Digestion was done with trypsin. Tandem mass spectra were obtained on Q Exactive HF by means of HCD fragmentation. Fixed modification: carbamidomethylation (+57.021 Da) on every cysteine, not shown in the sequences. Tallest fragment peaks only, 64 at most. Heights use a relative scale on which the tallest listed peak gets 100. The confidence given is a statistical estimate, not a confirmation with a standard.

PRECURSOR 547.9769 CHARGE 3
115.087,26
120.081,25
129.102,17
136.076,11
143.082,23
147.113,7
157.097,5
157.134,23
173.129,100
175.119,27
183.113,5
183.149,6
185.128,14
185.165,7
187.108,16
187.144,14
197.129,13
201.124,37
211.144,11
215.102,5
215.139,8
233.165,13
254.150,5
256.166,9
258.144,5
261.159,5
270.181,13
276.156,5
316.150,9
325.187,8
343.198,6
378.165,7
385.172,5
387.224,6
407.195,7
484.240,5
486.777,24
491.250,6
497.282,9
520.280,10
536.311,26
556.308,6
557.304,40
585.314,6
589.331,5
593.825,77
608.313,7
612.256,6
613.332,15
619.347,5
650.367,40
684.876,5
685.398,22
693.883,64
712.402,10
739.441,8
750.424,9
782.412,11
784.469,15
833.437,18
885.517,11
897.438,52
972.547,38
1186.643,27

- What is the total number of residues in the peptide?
  The peptide is 16 residues long.

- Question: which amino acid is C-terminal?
  That is arginine (R).

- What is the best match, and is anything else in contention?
  AAISIN(deam)VSTVKPLGDR, 99%

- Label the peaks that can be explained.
  175.119 -> y(1), 557.304 -> y(5), 685.398 -> y(6), 784.469 -> y(7), 885.517 -> y(8), 972.547 -> y(9), 486.777 -> y(9)(2+), 536.311 -> y(10)(2+), 1186.643 -> y(11), 593.825 -> y(11)(2+), 650.367 -> y(12)(2+), 693.883 -> y(13)(2+), 750.424 -> y(14)(2+), 143.082 -> b(2), 256.166 -> b(3), 343.198 -> b(4), 585.314 -> y(11)-NH3(2+), 684.876 -> y(13)-H2O(2+), 325.187 -> b(4)-H2O, 115.087 -> a(2), 157.134 -> int. AI-CO, 173.129 -> int. IS-CO, 183.113 -> int. IS-H2O, 183.149 -> int. PL-CO, 185.128 -> int. AI, 187.108 -> int. VS, 201.124 -> int. IS, 211.144 -> int. PL, 215.102 -> int. N(deam)V, 316.150 -> int. SIN(deam), 387.224 -> int. VSTV